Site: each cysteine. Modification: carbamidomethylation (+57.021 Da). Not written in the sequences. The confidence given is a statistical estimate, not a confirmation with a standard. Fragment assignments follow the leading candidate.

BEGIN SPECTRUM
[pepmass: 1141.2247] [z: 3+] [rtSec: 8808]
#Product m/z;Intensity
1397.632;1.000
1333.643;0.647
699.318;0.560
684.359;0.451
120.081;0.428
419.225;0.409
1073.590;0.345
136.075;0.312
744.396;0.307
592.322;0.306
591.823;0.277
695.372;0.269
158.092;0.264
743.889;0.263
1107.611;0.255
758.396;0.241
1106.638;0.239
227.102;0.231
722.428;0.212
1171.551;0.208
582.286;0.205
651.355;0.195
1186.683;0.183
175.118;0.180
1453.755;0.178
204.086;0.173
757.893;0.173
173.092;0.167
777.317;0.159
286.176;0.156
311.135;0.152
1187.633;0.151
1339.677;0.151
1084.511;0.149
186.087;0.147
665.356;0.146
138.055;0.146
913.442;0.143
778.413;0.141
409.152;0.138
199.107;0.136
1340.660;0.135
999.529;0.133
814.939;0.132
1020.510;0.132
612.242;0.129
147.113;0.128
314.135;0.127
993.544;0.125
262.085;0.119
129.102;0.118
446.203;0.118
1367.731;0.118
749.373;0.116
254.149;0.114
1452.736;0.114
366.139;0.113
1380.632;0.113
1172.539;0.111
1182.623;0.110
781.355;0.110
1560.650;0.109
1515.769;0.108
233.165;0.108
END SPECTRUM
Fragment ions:
147.113	y1
419.225	y4
582.286	y5
695.372	y6
913.442	y8
1084.511	y10
1171.551	y11
1397.632	y13
699.318	y13²⁺
186.087	b2
993.544	b9
1106.638	b10
684.359	b12²⁺
757.893	b13²⁺
129.102	y1-H2O
778.413	y7-CH4SO
1020.510	y10-CH4SO
1333.643	y13-CH4SO
749.373	b13-NH3²⁺
158.092	a2
199.107	internal-PE-CO
227.102	internal-PE
262.085	internal-NM[Oxidation]
314.135	internal-PES
409.152	internal-NM[Oxidation]F
446.203	internal-NAM[Oxidation]L
120.081	imm. F
136.075	imm. Y
758.396	b13²⁺ 13C
Candidates:
1) NAPSLLIHFINM[Oxidation]FLFSYPESGNAM[Oxidation]LYSGQK (prob. 90%)
Theoretical neutral mass: 3420.6523 Da
Precursor mass error: -0.0 ppm
Explained intensity: 56%
Cleavages seen: 13 of 29
Protein match: V-type proton ATPase 116 kDa subunit a 1 (Atp6v0a1, Q9Z1G4)
Species: Mus musculus
Precursor neutral mass: 3420.652 Da

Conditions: Taxon: Mus musculus. Recorded for this sample: genotype: wild type; material: forebrain; extract: integral membrane fraction (carbonate-extracted); time: adult. The peptides come from proteins digested with trypsin.